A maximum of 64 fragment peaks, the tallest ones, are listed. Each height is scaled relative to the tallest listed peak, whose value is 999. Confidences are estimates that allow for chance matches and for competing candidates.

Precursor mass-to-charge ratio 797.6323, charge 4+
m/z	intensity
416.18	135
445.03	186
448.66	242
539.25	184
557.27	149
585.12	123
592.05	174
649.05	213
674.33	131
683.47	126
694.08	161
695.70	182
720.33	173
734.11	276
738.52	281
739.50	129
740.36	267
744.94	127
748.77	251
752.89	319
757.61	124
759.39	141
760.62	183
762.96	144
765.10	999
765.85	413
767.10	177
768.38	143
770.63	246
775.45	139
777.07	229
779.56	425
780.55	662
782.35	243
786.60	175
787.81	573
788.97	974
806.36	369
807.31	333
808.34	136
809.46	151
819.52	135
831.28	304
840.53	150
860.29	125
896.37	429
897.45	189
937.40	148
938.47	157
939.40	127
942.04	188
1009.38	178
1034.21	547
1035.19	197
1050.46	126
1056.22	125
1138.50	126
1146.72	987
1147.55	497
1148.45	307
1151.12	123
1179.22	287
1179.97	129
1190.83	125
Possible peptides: {"PIQAEAQASPGAPINQSGHQDTTGPGSTDAQR": "probable, 90%"}
Modifications: none
Molecular formula: C130H207N43O51
Monoisotopic mass: 3186.4926 Da
Precursor mass error: +2.3 ppm
Backbone bonds with an ion: 8 of 31
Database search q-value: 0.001
From protein: Leucine-rich repeat flightless-interacting protein 1 (Lrrfip1, Q3UZ39)
Species: Mus musculus
Neutral mass: 3186.500 Da
Residues whose order the peaks leave open: P1-E5, A6-A8, P10-G11, P13-Q16, S17-G24, G26-R32
Identified fragments:
416.18	135	?
445.03	186	?
448.66	242	?
539.25	184	b5
557.27	149	?
585.12	123	?
592.05	174	?
649.05	213	?
674.33	131	?
683.47	126	?
694.08	161	?
695.70	182	?
720.33	173	b7-H2O
734.11	276	y7
738.52	281	?
739.50	129	?
740.36	267	?
744.94	127	?
748.77	251	?
752.89	319	?
757.61	124	?
759.39	141	?
760.62	183	?
762.96	144	?
765.10	999	?
765.85	413	?
767.10	177	?
768.38	143	?
770.63	246	?
775.45	139	?
777.07	229	?
779.56	425	?
780.55	662	?
782.35	243	?
786.60	175	?
787.81	573	b16++
788.97	974	?
806.36	369	?
807.31	333	?
808.34	136	?
809.46	151	b8
819.52	135	?
831.28	304	y8
840.53	150	?
860.29	125	?
896.37	429	b9
897.45	189	b9 isotope
937.40	148	?
938.47	157	?
939.40	127	?
942.04	188	?
1009.38	178	?
1034.21	547	y20++
1035.19	197	?
1050.46	126	b11
1056.22	125	?
1138.50	126	?
1146.72	987	y23++
1147.55	497	?
1148.45	307	?
1151.12	123	?
1179.22	287	b24++
1179.97	129	?
1190.83	125	?

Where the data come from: Source species: Mus musculus. Sample details: material: aortic arch; genotype: Ldlr knockout; medium: high-fat diet; time: 15 weeks of treatment; treatment: control antisense oligonucleotide (ASO-CT). Peptides were generated by digestion with trypsin. Instrument = Orbitrap Fusion Lumos; fragmentation = CID. Fragment masses are of low resolution, good to about 0.5 m/z.